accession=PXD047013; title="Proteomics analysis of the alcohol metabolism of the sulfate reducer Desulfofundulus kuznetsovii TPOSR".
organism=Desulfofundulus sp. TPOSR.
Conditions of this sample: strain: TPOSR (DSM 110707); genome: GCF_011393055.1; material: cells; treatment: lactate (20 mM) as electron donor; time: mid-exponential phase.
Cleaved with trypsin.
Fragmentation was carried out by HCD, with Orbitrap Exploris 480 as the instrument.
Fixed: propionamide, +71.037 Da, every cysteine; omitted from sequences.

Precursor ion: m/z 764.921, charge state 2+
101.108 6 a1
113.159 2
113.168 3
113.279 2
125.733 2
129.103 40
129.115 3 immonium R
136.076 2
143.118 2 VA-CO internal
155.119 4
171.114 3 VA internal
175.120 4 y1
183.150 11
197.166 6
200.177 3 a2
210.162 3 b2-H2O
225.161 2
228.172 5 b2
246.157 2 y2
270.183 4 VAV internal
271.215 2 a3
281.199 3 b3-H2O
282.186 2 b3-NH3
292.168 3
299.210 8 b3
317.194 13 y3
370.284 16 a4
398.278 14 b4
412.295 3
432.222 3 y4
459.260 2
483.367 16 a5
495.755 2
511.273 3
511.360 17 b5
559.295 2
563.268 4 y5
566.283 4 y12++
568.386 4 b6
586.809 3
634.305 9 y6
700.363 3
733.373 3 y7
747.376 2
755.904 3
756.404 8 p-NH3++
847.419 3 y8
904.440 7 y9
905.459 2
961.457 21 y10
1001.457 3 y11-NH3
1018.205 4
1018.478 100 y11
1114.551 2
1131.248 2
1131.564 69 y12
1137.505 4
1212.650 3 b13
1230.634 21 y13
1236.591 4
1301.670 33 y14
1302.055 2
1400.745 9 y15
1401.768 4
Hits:
#1 KVAVLGGGNVAMDAAR: about even
#2 KVAVIGGGNVAMDAAR: about even
The sequence fits with Ile and with Leu.